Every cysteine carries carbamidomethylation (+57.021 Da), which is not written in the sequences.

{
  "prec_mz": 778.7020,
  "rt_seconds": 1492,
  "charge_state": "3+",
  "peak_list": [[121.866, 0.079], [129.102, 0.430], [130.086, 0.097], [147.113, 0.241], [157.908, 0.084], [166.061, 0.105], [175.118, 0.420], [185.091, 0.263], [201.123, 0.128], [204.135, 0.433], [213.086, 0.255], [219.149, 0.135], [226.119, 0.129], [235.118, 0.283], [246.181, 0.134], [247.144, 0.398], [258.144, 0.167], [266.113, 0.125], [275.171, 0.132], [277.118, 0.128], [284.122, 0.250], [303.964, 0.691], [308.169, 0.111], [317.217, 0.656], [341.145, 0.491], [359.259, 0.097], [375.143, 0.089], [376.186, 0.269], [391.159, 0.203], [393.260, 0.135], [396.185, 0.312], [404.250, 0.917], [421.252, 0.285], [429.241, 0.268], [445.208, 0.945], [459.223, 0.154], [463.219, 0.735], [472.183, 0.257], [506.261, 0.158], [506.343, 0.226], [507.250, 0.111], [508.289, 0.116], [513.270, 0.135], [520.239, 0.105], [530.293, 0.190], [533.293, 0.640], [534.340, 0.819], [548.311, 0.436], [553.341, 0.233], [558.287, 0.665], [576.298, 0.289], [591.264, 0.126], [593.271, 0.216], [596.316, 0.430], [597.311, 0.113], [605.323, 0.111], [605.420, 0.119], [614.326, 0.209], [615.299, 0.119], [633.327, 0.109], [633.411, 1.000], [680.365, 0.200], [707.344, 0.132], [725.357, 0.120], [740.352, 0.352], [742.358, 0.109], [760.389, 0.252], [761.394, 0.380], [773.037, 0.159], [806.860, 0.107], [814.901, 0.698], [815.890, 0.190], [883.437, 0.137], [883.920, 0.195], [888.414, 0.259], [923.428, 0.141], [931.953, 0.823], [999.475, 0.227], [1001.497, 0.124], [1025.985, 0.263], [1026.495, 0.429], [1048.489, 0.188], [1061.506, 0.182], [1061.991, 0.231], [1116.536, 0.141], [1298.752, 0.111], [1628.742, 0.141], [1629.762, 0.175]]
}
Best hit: DPAGMPHPETGKDLYEPSHGAK 0.99
Calculated monoisotopic mass: 2333.0746 Da | Precursor mass error: +4.1 ppm | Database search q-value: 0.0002 | Protein: Bifunctional 3'-phosphoadenosine 5'-phosphosulfate synthase 1 (PAPSS1, O43252) | Protein positions: 523-544 | Protein's organism: Homo sapiens | Precursor neutral mass: 2333.084 Da | Order not fixed by the main ion series: P8-K12, P17-H19, G20-A21
Peak identities: 129.102 y1-H2O | 130.086 y1-NH3 | 147.113 y1 | 185.091 a2 | 201.123 y2-NH3 | 213.086 b2 | 226.119 int(PAG) | 258.144 y3-NH3 | 266.113 b3-H2O | 275.171 y3 | 284.122 b3 | 341.145 b4 | 472.183 b5 | 596.316 y6 | 707.344 y7-H2O | 725.357 y7 | 740.352 y21+++ | 773.037 precursor-NH3+++ | 814.901 y15++ | 883.437 y16++ | 888.414 y8 | 923.428 y17-NH3++ | 931.953 y17++ | 1001.497 y9 | 1025.985 y19++ | 1026.495 y19++ isotope | 1061.506 y20++ | 1116.536 y10

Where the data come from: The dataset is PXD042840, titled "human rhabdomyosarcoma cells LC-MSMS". The sample originates from Homo sapiens. Sample conditions: strain: RD cell line; EV-A71 strain H; material: cells; medium: DMEM with 2% FBS; treatment: EV-A71 infection + vehicle (PBS); dose: MOI 0.01; time: 24 h. Digested with trypsin. The measurements used Q Exactive HF as the mass spectrometer and HCD for fragmentation.